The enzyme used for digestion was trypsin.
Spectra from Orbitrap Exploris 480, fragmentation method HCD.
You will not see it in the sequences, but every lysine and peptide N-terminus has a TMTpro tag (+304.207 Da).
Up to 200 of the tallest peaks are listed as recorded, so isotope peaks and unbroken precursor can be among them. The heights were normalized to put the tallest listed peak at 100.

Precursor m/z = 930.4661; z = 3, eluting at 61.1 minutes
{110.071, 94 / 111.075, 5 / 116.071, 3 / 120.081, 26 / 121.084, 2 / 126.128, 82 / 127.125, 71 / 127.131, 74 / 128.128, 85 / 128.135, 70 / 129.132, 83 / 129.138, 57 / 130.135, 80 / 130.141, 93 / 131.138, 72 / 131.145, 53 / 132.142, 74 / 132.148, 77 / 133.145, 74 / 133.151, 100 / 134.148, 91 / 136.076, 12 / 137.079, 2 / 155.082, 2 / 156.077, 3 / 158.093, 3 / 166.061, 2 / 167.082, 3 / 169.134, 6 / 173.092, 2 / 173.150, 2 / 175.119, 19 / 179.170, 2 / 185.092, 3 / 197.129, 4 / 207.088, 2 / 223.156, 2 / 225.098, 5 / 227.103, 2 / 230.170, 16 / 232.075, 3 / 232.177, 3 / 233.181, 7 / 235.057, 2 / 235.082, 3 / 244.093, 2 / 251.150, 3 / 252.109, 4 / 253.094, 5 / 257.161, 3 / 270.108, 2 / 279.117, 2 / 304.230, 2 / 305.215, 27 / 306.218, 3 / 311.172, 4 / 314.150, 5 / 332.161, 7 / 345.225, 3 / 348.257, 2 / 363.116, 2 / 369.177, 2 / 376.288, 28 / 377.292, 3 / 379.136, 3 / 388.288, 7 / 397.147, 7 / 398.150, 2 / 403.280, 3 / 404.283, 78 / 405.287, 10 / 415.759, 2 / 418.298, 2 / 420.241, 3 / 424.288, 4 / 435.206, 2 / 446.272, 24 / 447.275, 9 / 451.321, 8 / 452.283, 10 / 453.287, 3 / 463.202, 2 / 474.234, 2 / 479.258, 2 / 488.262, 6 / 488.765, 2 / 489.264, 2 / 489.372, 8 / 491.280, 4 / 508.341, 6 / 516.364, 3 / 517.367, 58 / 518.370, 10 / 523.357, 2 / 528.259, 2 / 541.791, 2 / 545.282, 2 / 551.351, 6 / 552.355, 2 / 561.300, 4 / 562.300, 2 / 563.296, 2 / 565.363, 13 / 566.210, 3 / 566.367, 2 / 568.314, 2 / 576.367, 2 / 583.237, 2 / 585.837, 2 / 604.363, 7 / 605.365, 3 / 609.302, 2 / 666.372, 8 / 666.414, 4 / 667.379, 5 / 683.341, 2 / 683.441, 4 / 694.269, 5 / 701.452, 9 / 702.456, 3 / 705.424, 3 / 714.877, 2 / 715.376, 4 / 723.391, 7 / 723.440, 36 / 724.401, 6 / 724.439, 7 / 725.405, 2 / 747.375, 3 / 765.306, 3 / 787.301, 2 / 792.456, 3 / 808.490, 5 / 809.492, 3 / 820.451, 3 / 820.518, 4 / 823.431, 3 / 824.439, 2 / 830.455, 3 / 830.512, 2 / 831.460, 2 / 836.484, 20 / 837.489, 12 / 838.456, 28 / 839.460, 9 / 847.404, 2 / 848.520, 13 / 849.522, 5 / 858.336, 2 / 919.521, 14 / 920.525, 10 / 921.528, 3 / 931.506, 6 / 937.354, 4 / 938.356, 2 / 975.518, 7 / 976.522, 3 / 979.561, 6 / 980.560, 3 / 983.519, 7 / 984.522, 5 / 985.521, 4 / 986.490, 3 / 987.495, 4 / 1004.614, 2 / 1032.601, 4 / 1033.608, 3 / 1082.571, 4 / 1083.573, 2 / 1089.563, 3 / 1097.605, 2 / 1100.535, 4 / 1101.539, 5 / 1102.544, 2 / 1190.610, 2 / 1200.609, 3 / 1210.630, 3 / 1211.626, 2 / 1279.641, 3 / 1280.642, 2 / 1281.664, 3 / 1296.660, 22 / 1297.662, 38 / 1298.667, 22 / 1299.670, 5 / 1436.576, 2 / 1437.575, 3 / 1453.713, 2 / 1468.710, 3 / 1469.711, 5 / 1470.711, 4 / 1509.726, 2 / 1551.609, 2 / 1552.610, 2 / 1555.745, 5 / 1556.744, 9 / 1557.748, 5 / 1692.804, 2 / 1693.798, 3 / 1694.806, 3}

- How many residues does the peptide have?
  21 residues long.

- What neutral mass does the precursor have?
  Neutral mass: 2788.376 Da; formula: (m/z − 1.00728) × 3.

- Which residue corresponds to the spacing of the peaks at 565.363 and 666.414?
  The distance between the peaks is 101.051, which fits the residue mass of threonine (T), 101.048.

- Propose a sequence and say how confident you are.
  VIPSFMCQAGDFTNHNGTGGK
Certainty: 99%

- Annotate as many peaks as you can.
  110.071,imm(H)
111.075,imm(H) 13C
120.081,imm(F)
121.084,imm(F) 13C
126.128,reporter
127.125,reporter
127.131,reporter
128.128,reporter
128.135,reporter
129.132,reporter
129.138,reporter
130.135,reporter
130.141,reporter
131.138,reporter
131.145,reporter
132.142,reporter
132.148,reporter
133.145,reporter
133.151,reporter
134.148,reporter
167.082,int. PS-H2O
185.092,int. PS
232.075,int. CQ
235.057,int. MC
244.093,int. AGD
252.109,int. NH
279.117,int. FM
305.215,tag ion
306.218,tag ion 13C
314.150,int. PSF-H2O
332.161,int. PSF
363.116,int. MCQ
376.288,a1+
377.292,a1+ 13C
404.283,b1+
405.287,b1+ 13C
451.321,y1+
463.202,int. PSFM
479.258,y7-NH3++
489.372,a2+
508.341,y2+
517.367,b2+
518.370,b2+ 13C
565.363,y3+
566.210,int. PSFMC
566.367,y3+ 13C
666.414,y4+
683.441,b4-H2O+
694.269,int. PSFMCQ
701.452,b4+
702.456,b4+ 13C
705.424,y5-H2O+
820.451,y6-NH3+
830.512,b5-H2O+
848.520,b5+
849.522,b5+ 13C
979.561,b6+
980.560,b6+ 13C
1082.571,b7+
1083.573,b7+ 13C
1210.630,b8+
1211.626,b8+ 13C
1281.664,b9+
1453.713,b11+

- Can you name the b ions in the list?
  b1, b2, b4, b5, b6, b7, b8, b9 and b11.